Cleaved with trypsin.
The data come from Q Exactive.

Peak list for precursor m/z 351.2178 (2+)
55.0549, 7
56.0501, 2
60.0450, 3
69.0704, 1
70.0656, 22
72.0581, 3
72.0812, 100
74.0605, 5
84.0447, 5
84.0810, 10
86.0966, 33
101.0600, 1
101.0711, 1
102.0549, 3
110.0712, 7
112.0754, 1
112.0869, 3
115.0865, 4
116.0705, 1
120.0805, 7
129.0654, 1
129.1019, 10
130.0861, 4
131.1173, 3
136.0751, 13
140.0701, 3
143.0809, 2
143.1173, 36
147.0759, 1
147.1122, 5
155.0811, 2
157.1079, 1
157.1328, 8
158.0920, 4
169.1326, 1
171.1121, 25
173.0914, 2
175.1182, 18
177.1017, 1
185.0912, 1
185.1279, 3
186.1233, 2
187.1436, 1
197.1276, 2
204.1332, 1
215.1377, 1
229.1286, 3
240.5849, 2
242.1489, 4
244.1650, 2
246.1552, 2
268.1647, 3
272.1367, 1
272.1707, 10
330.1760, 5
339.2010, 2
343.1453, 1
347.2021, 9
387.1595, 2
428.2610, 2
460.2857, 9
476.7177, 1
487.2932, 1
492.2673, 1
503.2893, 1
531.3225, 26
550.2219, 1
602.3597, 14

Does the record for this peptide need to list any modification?
No, there is none to report.

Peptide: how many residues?
7 residues long.

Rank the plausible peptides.
VAALTAR (confidence 0.99)

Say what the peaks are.
imm(V) (72.08); imm(T) (74.06); imm(L/I) (86.10); imm(R-NH3) (112.09); internal-AA-CO (115.09); internal-AA (143.08); a2 (143.12); internal-TA-H2O (155.08); y1-H2O (157.11); internal-AL-CO (157.13); y1-NH3 (158.09); b2 (171.11); internal-TA (173.09); y1 (175.12); internal-AL (185.13); internal-LT-CO (187.14); internal-LT-H2O (197.13); internal-LT (215.14); y2-NH3 (229.13); b3 (242.15); y2 (246.16); y3-NH3 (330.18); y3 (347.20); y4 (460.29); y5 (531.32); y6 (602.36)

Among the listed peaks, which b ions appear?
b2 and b3.

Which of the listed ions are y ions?
y1, y2, y3, y4, y5 and y6.

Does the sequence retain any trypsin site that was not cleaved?
No site was missed.